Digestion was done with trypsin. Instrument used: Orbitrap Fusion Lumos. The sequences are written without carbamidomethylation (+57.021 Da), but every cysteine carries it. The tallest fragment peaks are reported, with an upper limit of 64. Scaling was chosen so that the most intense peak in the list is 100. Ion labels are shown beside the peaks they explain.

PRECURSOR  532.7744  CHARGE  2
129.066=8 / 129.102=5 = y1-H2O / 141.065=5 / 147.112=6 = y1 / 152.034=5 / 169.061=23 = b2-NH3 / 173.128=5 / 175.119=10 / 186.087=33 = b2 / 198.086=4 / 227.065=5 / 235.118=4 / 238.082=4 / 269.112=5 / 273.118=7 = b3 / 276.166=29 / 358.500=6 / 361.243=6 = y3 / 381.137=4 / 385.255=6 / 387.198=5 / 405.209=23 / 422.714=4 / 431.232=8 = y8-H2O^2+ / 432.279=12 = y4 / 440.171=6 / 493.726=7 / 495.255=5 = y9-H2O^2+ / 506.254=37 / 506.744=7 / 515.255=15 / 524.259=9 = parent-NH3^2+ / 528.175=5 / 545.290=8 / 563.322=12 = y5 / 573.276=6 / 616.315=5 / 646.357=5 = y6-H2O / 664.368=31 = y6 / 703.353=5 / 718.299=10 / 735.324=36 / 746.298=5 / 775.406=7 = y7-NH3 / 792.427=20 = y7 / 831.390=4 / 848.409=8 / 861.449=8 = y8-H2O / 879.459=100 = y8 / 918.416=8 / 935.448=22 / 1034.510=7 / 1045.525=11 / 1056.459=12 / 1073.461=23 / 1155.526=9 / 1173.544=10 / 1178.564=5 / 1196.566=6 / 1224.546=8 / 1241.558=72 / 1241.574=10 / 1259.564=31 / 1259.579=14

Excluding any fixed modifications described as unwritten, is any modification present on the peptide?
No modification to report.

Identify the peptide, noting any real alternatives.
GQSQTMATLK (confidence 99%)
Probably co-isolated: QDGPM[Oxidation]PKPHSVSLNDTETR [z=4] - y1 = 175.119; y2 = 276.166; y3 = 405.209; y4 = 506.254; y6 = 735.324; y7 = 848.409; y9 = 1034.510